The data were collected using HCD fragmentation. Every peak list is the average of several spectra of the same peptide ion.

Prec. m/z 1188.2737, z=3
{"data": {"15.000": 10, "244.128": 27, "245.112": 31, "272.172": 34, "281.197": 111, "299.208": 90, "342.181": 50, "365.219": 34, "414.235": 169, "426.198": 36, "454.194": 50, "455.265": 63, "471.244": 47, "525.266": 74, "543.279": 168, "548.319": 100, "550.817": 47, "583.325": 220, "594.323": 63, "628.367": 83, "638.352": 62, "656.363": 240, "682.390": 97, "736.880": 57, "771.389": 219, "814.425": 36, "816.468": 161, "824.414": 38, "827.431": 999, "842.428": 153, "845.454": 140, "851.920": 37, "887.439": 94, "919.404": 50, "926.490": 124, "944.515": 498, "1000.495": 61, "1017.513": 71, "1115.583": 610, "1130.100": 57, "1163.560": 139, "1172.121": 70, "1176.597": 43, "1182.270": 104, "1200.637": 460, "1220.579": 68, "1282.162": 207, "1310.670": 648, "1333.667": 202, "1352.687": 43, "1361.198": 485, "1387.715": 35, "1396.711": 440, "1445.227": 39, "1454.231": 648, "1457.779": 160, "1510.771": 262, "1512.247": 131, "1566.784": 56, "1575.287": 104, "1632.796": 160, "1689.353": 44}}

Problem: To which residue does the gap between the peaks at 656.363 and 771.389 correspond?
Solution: A residue mass of 115.027, that of aspartate (D), matches the observed gap of 115.026.

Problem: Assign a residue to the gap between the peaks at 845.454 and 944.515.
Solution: That is a gap of 99.061, so it matches valine (V) (residue mass 99.068).

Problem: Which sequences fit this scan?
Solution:
- GKLDEIDATGYGIPVFIATENEERVPAEYLPR, probability 99%

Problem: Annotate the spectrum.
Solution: 272.172 [y2]; 548.319 [y4]; 845.454 [y7]; 944.515 [y8]; 550.817 [y9++]; 736.880 [y12++]; 851.920 [y14++]; 887.439 [y15++]; 1017.513 [y17++]; 1115.583 [y19++]; 1172.121 [y20++]; 1200.637 [y21++]; 1282.162 [y22++]; 1310.670 [y23++]; 1361.198 [y24++]; 1396.711 [y25++]; 1454.231 [y26++]; 1510.771 [y27++]; 1575.287 [y28++]; 1632.796 [y29++]; 1689.353 [y30++]; 299.208 [b3]; 414.235 [b4]; 543.279 [b5]; 656.363 [b6]; 771.389 [b7]; 842.428 [b8]; 1000.495 [b10]; 1163.560 [b11]; 1220.579 [b12]; 1333.667 [b13]; 827.431 [y7-H2O]; 1352.687 [y24-NH3++]; 1387.715 [y25-H2O++]; 1445.227 [y26-H2O++]; 1566.784 [y28-NH3++]; 281.197 [b3-H2O]; 525.266 [b5-H2O]; 638.352 [b6-H2O]; 824.414 [b8-H2O]; 628.367 [a6]; 814.425 [a8]; 1182.270 [parent-H2O+++]; 471.244 [internal LDEI]

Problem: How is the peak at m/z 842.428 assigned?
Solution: What appears at m/z 842.428 is b8, namely the first 8 residues (GKLDEIDA), charge 1+.

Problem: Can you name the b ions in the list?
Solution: b3, b4, b5, b6, b7, b8, b10, b11, b12 and b13.

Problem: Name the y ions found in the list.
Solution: y2, y4, y7, y8, y9, y12, y14, y15, y17, y19, y20, y21, y22, y23, y24, y25, y26, y27, y28, y29 and y30.